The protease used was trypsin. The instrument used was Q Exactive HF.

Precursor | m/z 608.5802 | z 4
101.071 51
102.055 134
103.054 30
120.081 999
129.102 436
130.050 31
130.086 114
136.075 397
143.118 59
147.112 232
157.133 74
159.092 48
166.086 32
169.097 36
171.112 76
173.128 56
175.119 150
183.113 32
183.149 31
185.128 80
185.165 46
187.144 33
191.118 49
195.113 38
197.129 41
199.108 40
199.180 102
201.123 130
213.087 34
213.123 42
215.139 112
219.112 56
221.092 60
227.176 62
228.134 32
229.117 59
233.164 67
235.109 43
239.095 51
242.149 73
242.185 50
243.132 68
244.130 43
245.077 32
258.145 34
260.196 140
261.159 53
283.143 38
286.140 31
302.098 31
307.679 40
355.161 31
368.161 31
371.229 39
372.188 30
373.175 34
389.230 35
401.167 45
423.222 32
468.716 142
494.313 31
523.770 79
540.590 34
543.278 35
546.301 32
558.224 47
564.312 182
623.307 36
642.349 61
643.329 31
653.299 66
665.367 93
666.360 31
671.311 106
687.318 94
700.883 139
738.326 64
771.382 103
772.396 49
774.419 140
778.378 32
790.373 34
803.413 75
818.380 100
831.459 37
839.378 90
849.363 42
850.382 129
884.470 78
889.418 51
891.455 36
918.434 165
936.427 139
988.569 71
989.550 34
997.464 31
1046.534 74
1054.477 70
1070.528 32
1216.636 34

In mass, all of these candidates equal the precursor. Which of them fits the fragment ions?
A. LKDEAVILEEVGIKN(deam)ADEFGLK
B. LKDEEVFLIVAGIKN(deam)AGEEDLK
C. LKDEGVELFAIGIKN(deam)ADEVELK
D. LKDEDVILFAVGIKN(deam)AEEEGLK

Best fit: C

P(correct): 0.99
Annotation:
imm(E) 102.06
imm(F) 120.08
y1-18 129.10
y1-17 130.09
y1 147.11
int. AIG 242.15
b2 242.19
y2 260.20
int. EGV 286.14
int. DEG 302.10
y3-18 371.23
int. DEGV 401.17
y9^2+ 523.77
b5 543.28
b6 642.35
y12^2+ 665.37
y13^2+ 700.88
b7 771.38
y14^2+ 774.42
y7 803.41
b8 884.47
y8 918.43
y9 1046.53
y11 1216.64